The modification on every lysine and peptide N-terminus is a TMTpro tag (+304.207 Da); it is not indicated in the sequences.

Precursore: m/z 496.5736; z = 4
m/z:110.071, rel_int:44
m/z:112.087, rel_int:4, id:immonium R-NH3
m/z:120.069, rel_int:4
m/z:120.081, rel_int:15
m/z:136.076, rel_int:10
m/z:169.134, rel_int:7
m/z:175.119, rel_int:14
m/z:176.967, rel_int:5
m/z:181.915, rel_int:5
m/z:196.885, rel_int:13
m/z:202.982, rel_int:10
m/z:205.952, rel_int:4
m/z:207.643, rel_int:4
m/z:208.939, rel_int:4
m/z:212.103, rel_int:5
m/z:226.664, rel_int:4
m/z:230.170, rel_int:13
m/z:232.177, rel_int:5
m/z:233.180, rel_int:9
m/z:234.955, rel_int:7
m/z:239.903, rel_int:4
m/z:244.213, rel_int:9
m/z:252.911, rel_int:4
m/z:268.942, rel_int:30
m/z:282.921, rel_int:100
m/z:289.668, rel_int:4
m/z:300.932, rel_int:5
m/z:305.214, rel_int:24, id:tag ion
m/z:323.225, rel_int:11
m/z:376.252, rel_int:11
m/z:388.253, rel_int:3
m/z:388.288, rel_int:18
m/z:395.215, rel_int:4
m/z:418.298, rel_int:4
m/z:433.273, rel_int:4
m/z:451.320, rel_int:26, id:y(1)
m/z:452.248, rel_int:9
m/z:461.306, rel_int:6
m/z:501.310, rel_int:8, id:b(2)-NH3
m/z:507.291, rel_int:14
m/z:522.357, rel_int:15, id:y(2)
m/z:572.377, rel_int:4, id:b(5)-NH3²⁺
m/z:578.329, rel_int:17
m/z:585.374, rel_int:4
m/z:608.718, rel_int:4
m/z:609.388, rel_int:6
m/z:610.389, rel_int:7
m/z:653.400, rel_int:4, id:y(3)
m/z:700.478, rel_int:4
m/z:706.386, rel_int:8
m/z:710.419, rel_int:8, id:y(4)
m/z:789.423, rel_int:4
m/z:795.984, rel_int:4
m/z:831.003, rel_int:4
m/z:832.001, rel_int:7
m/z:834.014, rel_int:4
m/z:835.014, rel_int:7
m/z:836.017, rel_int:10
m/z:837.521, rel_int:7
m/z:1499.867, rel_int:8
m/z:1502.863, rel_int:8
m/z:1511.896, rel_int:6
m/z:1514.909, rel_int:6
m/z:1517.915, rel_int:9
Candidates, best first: {"RGPIKLGMAK": "90%"}
Modified residues: only the fixed ones
Chemical formula: C71[13C]21H162N18[15N]6O20S
Calculated mass: 1982.2645 Da
Share of listed intensity explained: 14%
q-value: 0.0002
Protein match: Cytoplasmic dynein 1 intermediate chain 2 (DYNC1I2, Q13409)
Location: 133-142
Taxon: Homo sapiens
Precursor neutral mass: 1982.265 Da
Order not shown by the fragments: R1-L6

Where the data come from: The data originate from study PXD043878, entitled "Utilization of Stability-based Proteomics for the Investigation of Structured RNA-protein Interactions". Source species: Homo sapiens. Sample conditions: strain: LNCaP; material: nuclear lysate. Proteins were digested with trypsin. For these measurements the instrument was Orbitrap Exploris 480 and fragmentation was done by HCD.